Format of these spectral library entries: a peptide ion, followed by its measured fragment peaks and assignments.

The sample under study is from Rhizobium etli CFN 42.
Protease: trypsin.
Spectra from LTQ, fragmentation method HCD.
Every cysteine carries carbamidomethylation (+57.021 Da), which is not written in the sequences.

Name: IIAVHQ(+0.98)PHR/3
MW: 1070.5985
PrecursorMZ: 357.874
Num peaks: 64
110.0717 97 Imm-H
112.0874 10 Imm-R-NH3
115.0870 10
116.0711 9
120.0813 8
129.0663 9
129.1106 22
136.0762 38
143.1183 15
157.1341 10
158.0929 31 y1-NH3
159.0770 16
167.0932 10
173.1290 14
175.1195 100 y1
178.2653 25
183.1134 9
185.1039 8
185.1289 10
193.0976 8
195.0881 15
196.1450 45
197.1290 30
199.1810 28 a2
201.1240 9
209.1037 9
214.1555 15
215.1393 8
224.1403 11
232.1410 53
235.1448 13
249.0990 7
265.1588 15
267.1097 14
292.1045 12
306.1307 8
308.1727 8 int AVH
310.1156 31
318.1240 8
335.1499 8
338.1703 33 y5++
343.1740 7
345.2250 8
349.2039 35
349.2314 9
361.1838 53
381.1523 10
392.6987 16
403.6909 9
409.2317 51 y3
423.2248 8 y7++
432.2574 22
446.1817 7
453.2106 28
463.2096 17
474.2682 80
478.7222 10
489.2434 10
529.3110 16
538.2742 20 y4
576.2932 39
616.2737 30
647.3309 75
675.3345 23 y5
Conf.: confident, 99%

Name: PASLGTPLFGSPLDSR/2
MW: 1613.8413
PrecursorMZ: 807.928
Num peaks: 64
110.0717 5
120.0813 4 Imm-F
129.1107 30
136.0762 6
141.1027 7 a2
169.0977 11 b2
172.1086 11
175.1196 9 y1
178.2576 3
178.2674 8
201.1240 4 int SL
215.1396 4
238.1192 9 b3-H2O
256.1299 22 b3
262.1517 30 y2
300.1561 5
323.2084 3
328.1151 4
328.2068 9
341.2191 7 a4
351.2037 9 b4-H2O
369.2142 5 b4
398.1682 12
425.2147 4
461.2480 6
491.2632 4
509.2734 21 b6-H2O
527.2840 8 b6
544.7911 4 y10++
554.2661 9
587.3167 8 y5
592.2899 5
595.3198 4 y11++
692.3224 4
724.8740 5
729.3464 4
731.3705 17 y7
732.7392 5
786.3676 10
798.9274 9 prec-H2O++
805.4070 6
811.4371 4
811.9380 5
857.4069 9
878.4383 15 y8
884.9707 11
904.4727 5
917.5092 5
934.5040 7
935.0069 9
988.4461 11
991.5263 6 y9
1032.5330 4
1077.6028 5
1088.5768 100 y10
1103.5713 9
1161.5604 8
1188.6254 4
1189.6262 13 y11
1202.6370 4
1228.6345 5 y12-H2O
1246.6467 30 y12
1359.7351 7 y13
1446.7633 8 y14
Conf.: confident, 99%